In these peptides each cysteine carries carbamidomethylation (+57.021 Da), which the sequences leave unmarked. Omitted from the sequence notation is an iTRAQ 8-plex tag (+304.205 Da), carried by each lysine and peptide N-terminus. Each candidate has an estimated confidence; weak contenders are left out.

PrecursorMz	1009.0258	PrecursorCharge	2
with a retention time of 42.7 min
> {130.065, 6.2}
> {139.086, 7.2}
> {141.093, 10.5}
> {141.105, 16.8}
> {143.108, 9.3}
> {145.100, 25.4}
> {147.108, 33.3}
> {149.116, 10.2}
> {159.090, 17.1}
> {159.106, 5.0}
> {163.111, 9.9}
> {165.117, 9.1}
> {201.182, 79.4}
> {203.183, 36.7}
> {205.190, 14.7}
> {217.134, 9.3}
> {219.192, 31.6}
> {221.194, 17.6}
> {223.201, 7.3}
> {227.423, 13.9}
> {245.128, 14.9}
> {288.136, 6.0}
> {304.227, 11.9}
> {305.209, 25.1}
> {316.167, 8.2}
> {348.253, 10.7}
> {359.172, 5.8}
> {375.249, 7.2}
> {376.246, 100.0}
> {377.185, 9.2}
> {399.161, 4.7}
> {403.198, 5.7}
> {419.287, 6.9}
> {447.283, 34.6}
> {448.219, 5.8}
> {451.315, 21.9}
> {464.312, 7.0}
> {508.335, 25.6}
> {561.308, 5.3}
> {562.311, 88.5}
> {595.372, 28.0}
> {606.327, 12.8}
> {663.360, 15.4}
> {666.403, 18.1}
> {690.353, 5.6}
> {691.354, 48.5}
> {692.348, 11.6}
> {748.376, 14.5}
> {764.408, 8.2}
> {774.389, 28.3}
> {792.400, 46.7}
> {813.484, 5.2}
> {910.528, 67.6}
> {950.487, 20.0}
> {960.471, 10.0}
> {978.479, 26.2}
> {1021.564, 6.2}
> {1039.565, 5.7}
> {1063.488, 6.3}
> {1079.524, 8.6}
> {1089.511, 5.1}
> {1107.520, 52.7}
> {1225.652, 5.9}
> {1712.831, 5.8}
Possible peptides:
1. AADETWEPFASGK	almost certain
Formula: C77[13C]14H137N21[15N]2O28; Explained intensity: 62%; Cleavages seen: 12 of 12; Order taken from the database: none
Annotated peaks: 451.315 y1, 508.335 y2, 595.372 y3, 666.403 y4, 813.484 y5, 910.528 y6, 1039.565 y7, 1225.652 y8, 376.246 b1, 447.283 b2, 562.311 b3, 691.354 b4, 792.400 b5, 978.479 b6, 1107.520 b7, 1021.564 y7-H2O, 774.389 b5-H2O, 960.471 b6-H2O, 1089.511 b7-H2O, 348.253 a1, 419.287 a2, 663.360 a4, 764.408 a5, 950.487 a6, 1079.524 a7, 217.134 int(PF-CO), 245.128 int(PF), 403.198 int(PFAS), 159.090 Imm-W, 305.209 intact tag

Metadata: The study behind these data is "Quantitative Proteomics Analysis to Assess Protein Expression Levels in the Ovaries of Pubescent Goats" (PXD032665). The sample was prepared from Capra hircus. Conditions of this sample: strain: Anhui white goat; material: ovary; itraq mix: prepubertal and pubertal ovaries. Proteins were digested with trypsin. The measurements were made on Q Exactive HF.